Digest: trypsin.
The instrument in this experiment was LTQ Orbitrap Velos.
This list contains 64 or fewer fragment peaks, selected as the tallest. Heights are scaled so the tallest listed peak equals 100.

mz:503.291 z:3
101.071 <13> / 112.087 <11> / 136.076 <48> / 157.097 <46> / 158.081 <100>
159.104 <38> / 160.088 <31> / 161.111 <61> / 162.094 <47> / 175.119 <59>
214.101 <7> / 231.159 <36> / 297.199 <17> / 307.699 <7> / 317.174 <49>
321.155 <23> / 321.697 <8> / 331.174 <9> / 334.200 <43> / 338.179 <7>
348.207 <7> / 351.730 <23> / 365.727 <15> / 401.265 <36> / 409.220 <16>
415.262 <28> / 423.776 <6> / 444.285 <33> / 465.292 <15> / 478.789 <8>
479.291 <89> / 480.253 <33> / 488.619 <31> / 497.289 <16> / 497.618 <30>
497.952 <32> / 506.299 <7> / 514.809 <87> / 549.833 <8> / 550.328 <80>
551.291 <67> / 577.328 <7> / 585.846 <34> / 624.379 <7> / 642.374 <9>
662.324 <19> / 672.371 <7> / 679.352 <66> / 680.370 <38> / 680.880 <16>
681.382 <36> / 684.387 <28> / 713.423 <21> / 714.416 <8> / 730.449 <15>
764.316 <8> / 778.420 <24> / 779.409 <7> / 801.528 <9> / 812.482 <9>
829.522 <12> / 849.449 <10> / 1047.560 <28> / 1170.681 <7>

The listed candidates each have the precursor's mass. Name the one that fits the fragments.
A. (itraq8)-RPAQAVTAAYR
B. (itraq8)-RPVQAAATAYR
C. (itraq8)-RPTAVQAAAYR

C, sequence (itraq8)-RPTAVQAAAYR. Matches (b and y ions) = 11 for A, 8 for B and 19 for C.

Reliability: 0.99
Labelled peaks: 479.291 = b6++, 514.809 = b7++, 550.328 = b8++, 551.291 = y5+, 679.352 = y6+, 175.119 = y1+, 136.076 = imm. Y, 231.159 = b1++, 585.846 = b9++, 480.253 = y4+, 497.952 = parent-NH3+++ iso1, 497.618 = parent-NH3+++, 1047.560 = y10+, 415.262 = b5++, 778.420 = y7+, 321.155 = y2-NH3+, 713.423 = b4-NH3+, 662.324 = y6-NH3+, 497.289 = parent-H2O+++, 409.220 = y3+, 730.449 = b4+, 365.727 = b4++, 101.071 = imm. Q, 829.522 = b5+, 112.087 = imm. R-NH3, 849.449 = y8+, 812.482 = b5-NH3+, 321.697 = b3-NH3++, 577.328 = b9-NH3++, 506.299 = b7-NH3++, 338.179 = y2+, 1170.681 = b9+